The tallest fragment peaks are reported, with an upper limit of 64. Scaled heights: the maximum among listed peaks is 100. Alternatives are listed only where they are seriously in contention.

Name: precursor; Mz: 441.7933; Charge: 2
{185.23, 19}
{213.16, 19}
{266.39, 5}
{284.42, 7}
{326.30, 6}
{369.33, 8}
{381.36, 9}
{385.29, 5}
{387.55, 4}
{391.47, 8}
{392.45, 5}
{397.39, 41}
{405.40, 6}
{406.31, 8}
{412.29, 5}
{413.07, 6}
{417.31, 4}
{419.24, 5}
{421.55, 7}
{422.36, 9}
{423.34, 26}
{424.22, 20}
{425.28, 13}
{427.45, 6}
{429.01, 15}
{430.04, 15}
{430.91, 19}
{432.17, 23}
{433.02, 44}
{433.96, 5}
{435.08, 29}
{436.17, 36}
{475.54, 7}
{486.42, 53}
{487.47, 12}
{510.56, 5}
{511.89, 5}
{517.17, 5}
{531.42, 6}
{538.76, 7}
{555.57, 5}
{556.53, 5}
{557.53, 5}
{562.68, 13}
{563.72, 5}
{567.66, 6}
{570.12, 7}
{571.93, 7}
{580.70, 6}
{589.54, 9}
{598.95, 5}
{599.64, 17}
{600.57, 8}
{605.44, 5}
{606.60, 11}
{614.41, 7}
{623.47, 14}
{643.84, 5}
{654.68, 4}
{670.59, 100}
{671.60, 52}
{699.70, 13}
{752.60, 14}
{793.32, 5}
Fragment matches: a2+ (185.23), b2+ (213.16), b3-H2O+ (266.39), b3+ (284.42), b4+ (397.39), precursor-H2O++ (433.02), y4+ (486.42), y4+ iso1 (487.47), b6-H2O+ (589.54), y5+ (599.64), y5+ iso1 (600.57), y6+ (670.59), y6+ iso1 (671.60)
Best hit: VLALPLTR, probability 90%
Molecular formula: C41H75N11O10 | Mass error: +2.5 ppm | Measured neutral mass: 881.572 Da | Stretches of unproven order: V1-L2, P5-R8

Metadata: Species sampled: Selaginella moellendorffii. Sample conditions: run type: fraction series; material: green tissue; extract: native protein extract, size exclusion chromatography; fraction: SEC fraction 12. Proteolysis: trypsin. Instrument = Orbitrap Fusion Lumos. The fragment scans are low resolution (about ±0.5 m/z).